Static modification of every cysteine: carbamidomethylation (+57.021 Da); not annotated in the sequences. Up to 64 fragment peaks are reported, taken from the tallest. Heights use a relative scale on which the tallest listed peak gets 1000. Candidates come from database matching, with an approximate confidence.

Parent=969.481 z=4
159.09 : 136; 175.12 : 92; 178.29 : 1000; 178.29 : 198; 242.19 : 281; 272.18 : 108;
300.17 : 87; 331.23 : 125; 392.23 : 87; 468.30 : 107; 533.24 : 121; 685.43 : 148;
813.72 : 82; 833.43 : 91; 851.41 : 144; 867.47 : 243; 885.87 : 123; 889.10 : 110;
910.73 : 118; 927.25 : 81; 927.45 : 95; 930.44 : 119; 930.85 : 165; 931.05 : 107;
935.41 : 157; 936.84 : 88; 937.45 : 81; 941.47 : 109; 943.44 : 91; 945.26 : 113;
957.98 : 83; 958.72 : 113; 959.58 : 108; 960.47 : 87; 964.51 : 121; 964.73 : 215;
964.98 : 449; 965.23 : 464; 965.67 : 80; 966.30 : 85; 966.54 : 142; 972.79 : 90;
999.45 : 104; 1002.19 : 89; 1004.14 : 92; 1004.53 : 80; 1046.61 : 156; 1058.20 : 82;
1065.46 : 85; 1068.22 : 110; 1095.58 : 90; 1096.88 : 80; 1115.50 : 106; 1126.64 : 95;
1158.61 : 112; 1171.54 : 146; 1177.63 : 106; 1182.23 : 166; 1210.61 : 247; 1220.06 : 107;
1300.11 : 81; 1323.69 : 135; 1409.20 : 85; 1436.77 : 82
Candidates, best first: {"MSMGHEVVGHWFNEEVKE[Methyl]NLALLDEVEQAAHALK": 0.35}
Peak labels:
| m/z | ion |
|---|---|
| 331.23 | y3 |
| 468.30 | y4 |
| 867.47 | y8 |
| 966.54 | y9 |
| 1095.58 | y10 |
| 1210.61 | y11 |
| 1323.69 | y12 |
| 1436.77 | y13 |
| 1002.19 | y26³⁺ |
| 1068.22 | y28³⁺ |
| 1065.46 | b10 |
| 533.24 | b10²⁺ |
| 885.87 | b15²⁺ |
| 935.41 | b16²⁺ |
| 999.45 | b17²⁺ |
| 1220.06 | b21²⁺ |
| 813.72 | b21³⁺ |
| 851.41 | b22³⁺ |
| 889.10 | b23³⁺ |
| 927.45 | b24³⁺ |
| 1182.23 | b31³⁺ |
| 242.19 | y2-H2O |
| 964.98 | precursor-H2O⁴⁺ |
| 965.23 | precursor-NH3⁴⁺ |
| 159.09 | W immonium |

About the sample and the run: Derived from Escherichia coli. Sample conditions: fraction: peptide SEC fraction 5. Digested with trypsin. Which instrument and fragmentation? Orbitrap Fusion Lumos and HCD.